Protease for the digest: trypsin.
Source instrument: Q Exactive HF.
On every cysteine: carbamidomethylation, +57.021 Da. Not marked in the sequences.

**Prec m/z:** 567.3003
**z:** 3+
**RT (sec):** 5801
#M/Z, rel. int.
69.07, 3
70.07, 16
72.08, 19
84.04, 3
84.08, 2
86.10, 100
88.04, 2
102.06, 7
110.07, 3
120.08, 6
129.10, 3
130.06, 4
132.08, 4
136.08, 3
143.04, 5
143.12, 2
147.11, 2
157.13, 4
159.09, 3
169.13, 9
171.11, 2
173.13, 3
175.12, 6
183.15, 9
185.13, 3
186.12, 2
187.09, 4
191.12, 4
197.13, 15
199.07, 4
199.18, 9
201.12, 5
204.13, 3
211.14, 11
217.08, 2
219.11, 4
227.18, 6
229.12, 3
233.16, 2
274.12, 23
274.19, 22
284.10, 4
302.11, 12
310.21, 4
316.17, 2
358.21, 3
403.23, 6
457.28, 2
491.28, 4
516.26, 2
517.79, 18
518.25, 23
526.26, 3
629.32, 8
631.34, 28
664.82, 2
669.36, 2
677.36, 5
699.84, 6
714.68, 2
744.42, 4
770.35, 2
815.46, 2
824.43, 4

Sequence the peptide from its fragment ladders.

Converting the precursor at m/z 567.3003 (3+) to neutral mass gives 1698.879 Da.

y ions in order from the C-terminus, measured from water plus a proton (19.018):
y1 175.12: +156.10 = R
y2 274.19: +99.07 = V
y3 403.23: +129.04 = E
y4 518.25: +115.02 = D
y5 631.34: +113.09 = L/I
y6 744.42: +113.08 = L/I
y7 815.46: +71.04 = A
Difference between MH+ and the last y ion: 884.43 = a gap, left open

b ladder (N-terminus first), start = proton (1.007):
b2 227.18: +226.17 = maybe L/I + L/I
b 669.36: +442.18 = a gap, left open

Between the cleavages of b 669.36 and y 815.46, by the precursor mass: 216.07 = tentatively D + T, or E + S, order unknown

That gives <gap 226.17><gap 442.18><gap 216.07>ALLDEVR; these steps do not settle the rest. Mass does not tell L from I, so L stands for either.

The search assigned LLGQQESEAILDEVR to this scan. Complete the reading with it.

LL accounts for the 226.17 gap (calc. 226.168).
GQQE accounts for the 442.18 gap (calc. 442.181).
SE accounts for the 216.07 gap (calc. 216.075).
Peptide mass: 1698.879 Da (calculated).

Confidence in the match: very strong, 99%
What each peak is: 72.08 [Imm-V] | 84.04 [Imm-E-18] | 86.10 [Imm-L/I] | 88.04 [Imm-D] | 102.06 [Imm-E] | 143.12 [int(LG-28)] | 157.13 [int(AI-28)] | 171.11 [int(LG)] | 175.12 [y1] | 185.13 [int(AI)] | 199.07 [int(ES-18)] | 199.18 [a2] | 201.12 [int(LD-28)] | 217.08 [int(ES)] | 227.18 [b2] | 229.12 [int(LD)] | 274.19 [y2] | 316.17 [y5^2] | 403.23 [y3] | 518.25 [y4] | 631.34 [y5] | 669.36 [b6] | 744.42 [y6] | 815.46 [y7]
Further peaks fit a co-eluting peptide: VPIFWSSIGK, charge 2, m/z 567.32; its peaks: 147.11 [y1] | 197.13 [b2] | 204.13 [y2] | 310.21 [b3] | 457.28 [b4] | 491.28 [y5] | 677.36 [y6] | 824.43 [y7]